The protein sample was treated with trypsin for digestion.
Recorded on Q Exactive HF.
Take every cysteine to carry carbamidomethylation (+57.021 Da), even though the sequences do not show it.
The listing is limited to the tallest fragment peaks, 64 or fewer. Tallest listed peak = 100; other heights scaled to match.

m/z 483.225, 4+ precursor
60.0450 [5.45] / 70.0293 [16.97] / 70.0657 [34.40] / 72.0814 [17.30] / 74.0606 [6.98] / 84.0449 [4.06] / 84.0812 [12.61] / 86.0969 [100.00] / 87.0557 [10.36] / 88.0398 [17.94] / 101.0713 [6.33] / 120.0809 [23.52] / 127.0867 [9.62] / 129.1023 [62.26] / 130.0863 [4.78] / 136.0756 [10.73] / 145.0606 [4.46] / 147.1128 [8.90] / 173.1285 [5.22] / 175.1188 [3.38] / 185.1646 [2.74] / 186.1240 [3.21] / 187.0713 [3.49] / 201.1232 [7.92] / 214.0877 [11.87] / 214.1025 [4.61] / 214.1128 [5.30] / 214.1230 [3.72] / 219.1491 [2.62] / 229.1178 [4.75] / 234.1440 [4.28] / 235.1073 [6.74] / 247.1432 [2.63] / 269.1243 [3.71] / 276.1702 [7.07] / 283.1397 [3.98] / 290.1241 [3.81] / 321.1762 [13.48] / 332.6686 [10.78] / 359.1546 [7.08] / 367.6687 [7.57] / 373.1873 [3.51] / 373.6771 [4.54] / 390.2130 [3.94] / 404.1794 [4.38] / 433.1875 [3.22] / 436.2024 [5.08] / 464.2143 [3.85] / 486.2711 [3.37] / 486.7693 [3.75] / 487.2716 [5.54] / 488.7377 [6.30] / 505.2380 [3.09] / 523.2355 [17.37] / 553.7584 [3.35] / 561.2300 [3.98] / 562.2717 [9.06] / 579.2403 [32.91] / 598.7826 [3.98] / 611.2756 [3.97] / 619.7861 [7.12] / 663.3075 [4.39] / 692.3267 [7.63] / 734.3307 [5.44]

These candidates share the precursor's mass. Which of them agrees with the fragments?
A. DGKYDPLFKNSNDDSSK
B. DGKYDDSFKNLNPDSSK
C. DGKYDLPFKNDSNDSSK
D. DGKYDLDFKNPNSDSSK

It is D, DGKYDLDFKNPNSDSSK. b and y ions that find a matching peak: 8 for A, 8 for B, 10 for C and 17 for D.

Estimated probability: 99%
Labelled peaks: {"imm S": 60.05, "imm P": 70.07, "y1++": 74.06, "imm K-NH3": 84.08, "imm L/I": 86.10, "imm N": 87.06, "a1+": 88.04, "imm F": 120.08, "y1-H2O+": 129.10, "y1-NH3+": 130.09, "imm Y": 136.08, "a2+": 145.06, "y1+": 147.11, "GK internal": 186.12, "DL-CO internal": 201.12, "DL internal": 229.12, "y2+": 234.14, "FK internal": 276.17, "b3-H2O+": 283.14, "b5++": 290.12, "y3+": 321.18, "y7-NH3++": 359.15, "y7++": 367.67, "FKN internal": 390.21, "b7++": 404.18, "y4+": 436.20, "b4+": 464.21, "y9++": 488.74, "DFKN internal": 505.24, "y5+": 523.24, "y10-NH3++": 553.76, "b5-H2O+": 561.23, "y10++": 562.27, "b5+": 579.24, "b10++": 598.78, "y11-NH3++": 611.28, "y11++": 619.79, "b6+": 692.33, "y7+": 734.33}